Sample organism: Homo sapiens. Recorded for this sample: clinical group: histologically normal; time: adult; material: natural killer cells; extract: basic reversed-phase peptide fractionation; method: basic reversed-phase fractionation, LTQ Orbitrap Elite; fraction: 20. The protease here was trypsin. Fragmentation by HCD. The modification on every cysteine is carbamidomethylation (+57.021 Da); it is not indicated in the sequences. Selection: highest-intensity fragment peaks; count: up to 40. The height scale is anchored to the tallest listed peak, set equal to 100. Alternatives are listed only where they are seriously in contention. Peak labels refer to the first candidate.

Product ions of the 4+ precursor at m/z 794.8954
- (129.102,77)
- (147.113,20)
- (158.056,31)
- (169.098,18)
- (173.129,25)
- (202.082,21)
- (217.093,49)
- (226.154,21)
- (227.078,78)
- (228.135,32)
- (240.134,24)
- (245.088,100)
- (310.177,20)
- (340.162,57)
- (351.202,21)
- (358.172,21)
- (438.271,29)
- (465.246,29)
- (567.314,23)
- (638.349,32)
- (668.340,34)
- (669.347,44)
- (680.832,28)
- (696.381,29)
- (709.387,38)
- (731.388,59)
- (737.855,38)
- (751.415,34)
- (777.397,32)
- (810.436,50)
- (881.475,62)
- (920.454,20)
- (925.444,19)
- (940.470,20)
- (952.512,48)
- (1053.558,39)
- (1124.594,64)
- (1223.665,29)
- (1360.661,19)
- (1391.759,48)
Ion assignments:
y1 +K: 147.113
y2 +Y: 310.177
y3 +K: 438.271
y4 +E: 567.314
y5 +A: 638.349
y6 +A: 709.387
y7 +T: 810.436
y8 +A: 881.475
y9 +A: 952.512
y10 +T: 1053.558
y11 +A: 1124.594
y12 +V: 1223.665
y14 +PA: 1391.759
y14^2+: 696.381
y27^3+: 940.470
b2 +(carb)-GG: 158.056
b3 +S: 245.088
b4 +L: 358.172
y1-18: 129.102
b3-18: 227.078
b4-18: 340.162
a3: 217.093
internal PA: 169.098
internal PK: 226.154
Rank 1: (carb)-GGSLESDGCPKEPAKTQPAVATAATAAEKYK
Estimated probability: 0.99
Modifications: carbamylation on the N-terminus
Molecular formula: C134H218N38O49S
Share of listed intensity explained: 68%
Cleavages seen: 16 of 30
Protein: Methyl-CpG-binding protein 2 (MECP2, P51608)
Residues: 421-451
Species: Homo sapiens
Observed mass: 3175.552 Da